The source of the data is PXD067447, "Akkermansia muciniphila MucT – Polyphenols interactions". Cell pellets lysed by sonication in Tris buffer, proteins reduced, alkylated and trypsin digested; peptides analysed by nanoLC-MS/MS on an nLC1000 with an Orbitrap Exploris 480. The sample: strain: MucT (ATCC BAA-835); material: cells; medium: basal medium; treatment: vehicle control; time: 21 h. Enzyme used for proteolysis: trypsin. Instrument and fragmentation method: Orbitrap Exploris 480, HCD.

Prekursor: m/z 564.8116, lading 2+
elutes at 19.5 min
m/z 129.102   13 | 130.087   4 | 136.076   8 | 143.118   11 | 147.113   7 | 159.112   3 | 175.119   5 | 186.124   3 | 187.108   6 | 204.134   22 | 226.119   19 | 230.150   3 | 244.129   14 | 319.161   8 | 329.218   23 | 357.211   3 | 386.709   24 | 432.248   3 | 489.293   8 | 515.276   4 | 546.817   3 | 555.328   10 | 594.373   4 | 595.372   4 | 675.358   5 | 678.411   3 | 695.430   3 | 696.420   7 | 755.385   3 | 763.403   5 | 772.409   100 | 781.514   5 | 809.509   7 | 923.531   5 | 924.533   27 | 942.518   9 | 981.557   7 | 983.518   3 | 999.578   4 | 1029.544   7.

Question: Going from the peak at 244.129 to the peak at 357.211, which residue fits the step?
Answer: The two peaks differ by 113.082; this matches leucine or isoleucine (L/I), residue mass 113.084.

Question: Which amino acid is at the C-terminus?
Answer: The residue is arginine (R).

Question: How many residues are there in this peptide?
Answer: It contains 10 residues.

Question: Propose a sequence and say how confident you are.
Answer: VSGIPADWKR (secure, 99%)

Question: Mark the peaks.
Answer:
* 772.409 = y6
* 386.709 = y6++
* 329.218 = a4
* 226.119 = b3-H2O
* 244.129 = b3
* 942.518 = y8
* 489.293 = y3
* 1029.544 = y9
* 187.108 = b2
* 175.119 = y1
* 675.358 = y5
* 515.276 = y9++
* 357.211 = b4
* 159.112 = a2
* 755.385 = y6-NH3
Looks chimeric with: GIRGPITLDGK [z=2] - y1 147.113, y2 204.134, y3 319.161, y4 432.248, b6 594.373, b9 923.531